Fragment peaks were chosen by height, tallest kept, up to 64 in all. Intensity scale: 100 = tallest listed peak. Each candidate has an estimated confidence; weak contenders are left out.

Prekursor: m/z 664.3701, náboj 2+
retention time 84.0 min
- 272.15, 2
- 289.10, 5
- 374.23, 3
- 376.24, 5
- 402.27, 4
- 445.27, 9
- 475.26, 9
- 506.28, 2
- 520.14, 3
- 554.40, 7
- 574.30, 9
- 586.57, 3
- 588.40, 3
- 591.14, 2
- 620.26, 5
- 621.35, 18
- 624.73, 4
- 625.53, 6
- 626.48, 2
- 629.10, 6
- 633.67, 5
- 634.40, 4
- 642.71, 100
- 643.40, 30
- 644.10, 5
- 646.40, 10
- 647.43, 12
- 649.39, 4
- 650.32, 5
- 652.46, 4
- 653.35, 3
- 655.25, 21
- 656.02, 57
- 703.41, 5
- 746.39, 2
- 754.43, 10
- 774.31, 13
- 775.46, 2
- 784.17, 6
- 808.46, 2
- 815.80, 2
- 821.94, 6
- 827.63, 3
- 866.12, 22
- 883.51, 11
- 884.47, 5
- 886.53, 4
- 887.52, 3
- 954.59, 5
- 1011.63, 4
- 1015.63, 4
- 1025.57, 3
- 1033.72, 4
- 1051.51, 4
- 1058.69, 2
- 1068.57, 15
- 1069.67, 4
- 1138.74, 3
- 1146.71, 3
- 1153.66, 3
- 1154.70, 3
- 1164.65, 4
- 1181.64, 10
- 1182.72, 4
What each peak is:
* 374.23 = y4
* 445.27 = y5
* 554.40 = b4
* 574.30 = y6
* 625.53 = b5
* 626.48 = b5 isotope
* 655.25 = p-H2O++
* 703.41 = y7
* 754.43 = b6
* 774.31 = y8
* 775.46 = y8 isotope
* 883.51 = b7
* 884.47 = b7 isotope
* 954.59 = b8
* 1011.63 = b9
* 1015.63 = y10
* 1051.51 = b10-NH3
* 1068.57 = b10
* 1069.67 = b10 isotope
* 1164.65 = b11-NH3
* 1181.64 = b11
* 1182.72 = b11 isotope
Assignment: (carb)-IRQIAEEAGGIK
Confidence: leaning
Neutral mass: 1326.726 Da

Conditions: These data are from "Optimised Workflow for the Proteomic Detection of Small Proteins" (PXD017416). Source organism: Bacillus subtilis subsp. subtilis str. 168. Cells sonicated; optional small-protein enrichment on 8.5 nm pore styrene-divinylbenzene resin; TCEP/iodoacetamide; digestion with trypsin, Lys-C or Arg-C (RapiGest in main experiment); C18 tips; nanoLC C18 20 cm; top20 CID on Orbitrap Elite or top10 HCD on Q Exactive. enzyme=trypsin. MS/MS fragmentation: CID. Fragment m/z values are accurate only to about 0.5.